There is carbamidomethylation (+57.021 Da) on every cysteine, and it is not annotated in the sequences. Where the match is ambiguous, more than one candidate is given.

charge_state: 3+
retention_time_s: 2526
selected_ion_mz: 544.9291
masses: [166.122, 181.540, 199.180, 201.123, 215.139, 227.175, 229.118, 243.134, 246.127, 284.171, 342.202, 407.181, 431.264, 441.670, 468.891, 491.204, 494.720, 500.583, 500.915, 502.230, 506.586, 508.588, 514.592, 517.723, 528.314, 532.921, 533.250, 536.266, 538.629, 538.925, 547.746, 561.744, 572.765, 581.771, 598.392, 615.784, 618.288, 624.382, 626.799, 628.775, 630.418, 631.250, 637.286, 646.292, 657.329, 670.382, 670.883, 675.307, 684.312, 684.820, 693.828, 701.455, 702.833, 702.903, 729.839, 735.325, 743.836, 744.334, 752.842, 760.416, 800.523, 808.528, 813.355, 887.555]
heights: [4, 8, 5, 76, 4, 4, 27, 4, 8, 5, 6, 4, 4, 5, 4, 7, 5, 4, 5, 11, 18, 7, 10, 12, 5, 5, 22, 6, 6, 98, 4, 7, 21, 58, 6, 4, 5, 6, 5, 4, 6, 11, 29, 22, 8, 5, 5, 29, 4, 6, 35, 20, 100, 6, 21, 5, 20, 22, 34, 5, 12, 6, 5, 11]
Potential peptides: no reliable match

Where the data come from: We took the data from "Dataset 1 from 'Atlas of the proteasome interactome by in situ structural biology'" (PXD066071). Taxonomy: Homo sapiens. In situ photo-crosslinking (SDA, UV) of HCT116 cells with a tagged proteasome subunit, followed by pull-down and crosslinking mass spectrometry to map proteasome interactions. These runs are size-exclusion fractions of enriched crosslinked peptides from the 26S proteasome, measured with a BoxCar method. Sample details: treatment: in situ SDA crosslinking with UV; fraction: SEC fraction 8. Protein cleavage by trypsin. Mass spectrometer used: Orbitrap Eclipse.